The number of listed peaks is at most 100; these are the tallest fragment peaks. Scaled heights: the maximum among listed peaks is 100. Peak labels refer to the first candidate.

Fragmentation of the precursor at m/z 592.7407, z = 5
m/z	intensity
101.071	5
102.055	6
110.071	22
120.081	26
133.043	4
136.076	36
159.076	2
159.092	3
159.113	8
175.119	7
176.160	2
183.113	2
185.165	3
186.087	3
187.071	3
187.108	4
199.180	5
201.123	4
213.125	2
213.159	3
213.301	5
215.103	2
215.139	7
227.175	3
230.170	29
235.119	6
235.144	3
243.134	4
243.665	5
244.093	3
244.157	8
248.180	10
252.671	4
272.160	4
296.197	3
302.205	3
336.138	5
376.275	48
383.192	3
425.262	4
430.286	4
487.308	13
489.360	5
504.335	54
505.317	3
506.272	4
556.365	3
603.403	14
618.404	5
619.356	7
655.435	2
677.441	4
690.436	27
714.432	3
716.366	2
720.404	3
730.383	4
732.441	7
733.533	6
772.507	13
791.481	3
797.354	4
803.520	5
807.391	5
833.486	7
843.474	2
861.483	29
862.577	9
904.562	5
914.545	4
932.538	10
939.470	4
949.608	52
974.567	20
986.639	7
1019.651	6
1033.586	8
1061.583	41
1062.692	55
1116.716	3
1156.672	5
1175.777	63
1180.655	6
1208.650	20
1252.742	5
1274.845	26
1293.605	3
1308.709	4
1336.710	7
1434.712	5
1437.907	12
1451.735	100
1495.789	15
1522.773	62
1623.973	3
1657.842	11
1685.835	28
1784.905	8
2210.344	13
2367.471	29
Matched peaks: 376.275 = y1, 733.533 = y2, 862.577 = y3, 949.608 = y4, 1062.692 = y5, 1175.777 = y6, 1274.845 = y7, 1437.907 = y8, 1623.973 = y10, 772.507 = b3, 932.538 = b4, 1061.583 = b5, 1208.650 = b6, 1336.710 = b7, 1451.735 = b8, 1522.773 = b9, 1685.835 = b10, 1784.905 = b11, 1434.712 = b8-NH3, 1033.586 = a5, 1180.655 = a6, 1308.709 = a7, 1657.842 = a10, 159.076 = internal-DA-CO, 183.113 = internal-LS-H2O, 185.165 = internal-VL-CO, 187.071 = internal-DA, 199.180 = internal-LL-CO, 201.123 = internal-LS, 213.159 = internal-VL, 227.175 = internal-LL, 244.093 = internal-QD, 487.308 = internal-EK(tmt), 101.071 = Q immonium, 102.055 = E immonium, 120.081 = F immonium, 133.043 = C(cam) immonium, 136.076 = Y immonium, 230.170 = intact tag
Match: (tmt)-GQK(tmt)C(cam)EFQDAYVLLSEK(tmt)K(tmt)
Assignment confidence: 99%
Modifications: a TMT 6/10/11-plex tag on the N-terminus, a TMT 6/10/11-plex tag on K3, carbamidomethylation on C4, a TMT 6/10/11-plex tag on K16 and a TMT 6/10/11-plex tag on K17; Theoretical neutral mass: 2958.6660 Da; Backbone bonds with an ion: 14 of 16; Source protein: 60 kDa heat shock protein, mitochondrial (HSPD1, P10809); Protein's organism: Homo sapiens; Observed mass: 2958.667 Da; Residues whose order the peaks leave open: G1-K3

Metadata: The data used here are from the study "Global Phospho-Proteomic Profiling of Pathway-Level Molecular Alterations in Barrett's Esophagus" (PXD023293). Material from Homo sapiens was analysed. Biopsies lysed in 8 M urea, homogenized, reduced/alkylated, trypsin digested, TMT-11plex labelled and pooled; offline reverse-phase fractionation (discovery cohort); TiO2 phosphopeptide enrichment; Easy nLC 1200 nanoflow LC on Q Exactive HF-X, HCD; MaxQuant search. Recorded for this sample: material: esophageal biopsy; multiplexed: Barrett's esophagus, paired adjacent normal and non-Barrett's control biopsies. Protein digestion was performed with trypsin. MS/MS acquired on Q Exactive HF-X. Processing: isotope clusters collapsed and converted to charge 1; other peaks left as measured.